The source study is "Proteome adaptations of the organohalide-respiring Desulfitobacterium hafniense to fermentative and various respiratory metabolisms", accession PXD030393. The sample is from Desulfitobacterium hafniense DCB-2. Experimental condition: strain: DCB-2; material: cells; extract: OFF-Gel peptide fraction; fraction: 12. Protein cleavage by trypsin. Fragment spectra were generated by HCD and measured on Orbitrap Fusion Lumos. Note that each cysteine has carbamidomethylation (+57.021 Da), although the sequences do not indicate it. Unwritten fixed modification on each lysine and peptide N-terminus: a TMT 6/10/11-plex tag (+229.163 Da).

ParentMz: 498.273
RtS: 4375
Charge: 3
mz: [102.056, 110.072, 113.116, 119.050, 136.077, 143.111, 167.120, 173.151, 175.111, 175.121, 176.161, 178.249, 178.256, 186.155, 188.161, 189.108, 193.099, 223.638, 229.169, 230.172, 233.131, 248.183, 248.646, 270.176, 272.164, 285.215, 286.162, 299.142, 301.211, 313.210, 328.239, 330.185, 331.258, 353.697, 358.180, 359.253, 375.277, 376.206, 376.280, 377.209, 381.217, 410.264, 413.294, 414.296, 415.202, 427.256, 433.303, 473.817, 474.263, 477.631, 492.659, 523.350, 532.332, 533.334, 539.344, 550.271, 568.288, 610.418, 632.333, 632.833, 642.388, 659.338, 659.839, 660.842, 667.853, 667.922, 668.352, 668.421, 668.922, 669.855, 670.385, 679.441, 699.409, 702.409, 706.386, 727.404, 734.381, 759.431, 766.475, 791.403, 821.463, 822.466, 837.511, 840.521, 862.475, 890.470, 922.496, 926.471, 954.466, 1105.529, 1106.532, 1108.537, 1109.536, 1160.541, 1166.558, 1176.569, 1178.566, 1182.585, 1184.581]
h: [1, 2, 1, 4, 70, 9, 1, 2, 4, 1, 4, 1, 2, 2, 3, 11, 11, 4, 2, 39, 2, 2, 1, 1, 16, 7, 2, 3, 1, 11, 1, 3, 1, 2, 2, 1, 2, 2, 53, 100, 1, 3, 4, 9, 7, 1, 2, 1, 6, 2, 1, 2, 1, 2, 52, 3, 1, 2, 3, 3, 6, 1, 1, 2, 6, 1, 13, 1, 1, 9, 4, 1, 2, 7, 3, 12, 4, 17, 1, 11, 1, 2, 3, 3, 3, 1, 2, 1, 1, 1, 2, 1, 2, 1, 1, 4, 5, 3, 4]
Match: M[Oxidation]PPYGYYK
Conf.: 99%
Modified residues: oxidation on M1; Elemental formula: C66[13C]8H107N11[15N]2O17S; Matched intensity: 62%; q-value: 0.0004; Species: Desulfitobacterium hafniense; Measured neutral mass: 1491.797 Da; Stretches of unproven order: none
Labelled peaks:
ion	m/z
b1	377.209
imm. Y	136.077
y1	376.280
y2	539.344
whole tag	230.172
y4	759.431
b5-CH4SO	727.404
b5	791.403
internal-PPYG	415.202
y3	702.409
b2	474.263
b4	734.381
b4-CH4SO	670.385
b2-CH4SO	410.264
a4	706.386
y5	922.496
internal-PPY	358.180
b6-CH4SO	890.470
y1-NH3	359.253
a6	926.471
y2(2+)	270.176
b6	954.466